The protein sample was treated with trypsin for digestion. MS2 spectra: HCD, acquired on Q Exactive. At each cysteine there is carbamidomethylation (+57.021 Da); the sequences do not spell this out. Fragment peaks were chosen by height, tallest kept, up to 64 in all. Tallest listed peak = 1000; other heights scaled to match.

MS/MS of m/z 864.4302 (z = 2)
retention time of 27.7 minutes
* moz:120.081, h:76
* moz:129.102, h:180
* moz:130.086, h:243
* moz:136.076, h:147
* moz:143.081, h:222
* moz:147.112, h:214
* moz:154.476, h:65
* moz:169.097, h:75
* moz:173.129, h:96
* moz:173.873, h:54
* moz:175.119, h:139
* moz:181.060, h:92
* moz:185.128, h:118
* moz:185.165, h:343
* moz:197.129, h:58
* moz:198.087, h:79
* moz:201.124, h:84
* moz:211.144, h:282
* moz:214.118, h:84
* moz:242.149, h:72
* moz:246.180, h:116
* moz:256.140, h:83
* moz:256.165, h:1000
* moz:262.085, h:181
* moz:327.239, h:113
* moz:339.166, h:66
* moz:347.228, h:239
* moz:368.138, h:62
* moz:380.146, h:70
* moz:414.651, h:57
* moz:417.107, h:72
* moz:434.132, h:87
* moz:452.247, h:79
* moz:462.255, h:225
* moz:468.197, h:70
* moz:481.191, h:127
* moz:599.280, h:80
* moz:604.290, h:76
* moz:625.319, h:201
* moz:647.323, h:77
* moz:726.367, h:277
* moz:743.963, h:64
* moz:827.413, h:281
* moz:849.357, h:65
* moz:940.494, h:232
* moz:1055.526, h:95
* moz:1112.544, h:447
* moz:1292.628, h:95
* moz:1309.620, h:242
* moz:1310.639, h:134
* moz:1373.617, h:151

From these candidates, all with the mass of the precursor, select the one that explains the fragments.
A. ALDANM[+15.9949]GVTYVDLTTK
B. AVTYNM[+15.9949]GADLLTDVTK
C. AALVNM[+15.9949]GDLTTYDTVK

Selected: C, AALVNM[+15.9949]GDLTTYDTVK.

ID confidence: 99%
What each peak is:
y1	147.112
y2	246.180
y3	347.228
y4	462.255
y5	625.319
y6	726.367
y7	827.413
y8	940.494
y9	1055.526
y10	1112.544
y12	1373.617
b2	143.081
b3	256.165
y1-H2O	129.102
y1-NH3	130.086
y12-CH4SO	1309.620
b5-NH3	452.247
b6-NH3	599.280
internal TV-CO	173.129
internal AL	185.128
internal TV	201.124
internal VN	214.118
internal NM[+15.9949]	262.085
internal TYD	380.146
internal NM[+15.9949]GD	434.132
internal TTYD	481.191
Y immonium	136.076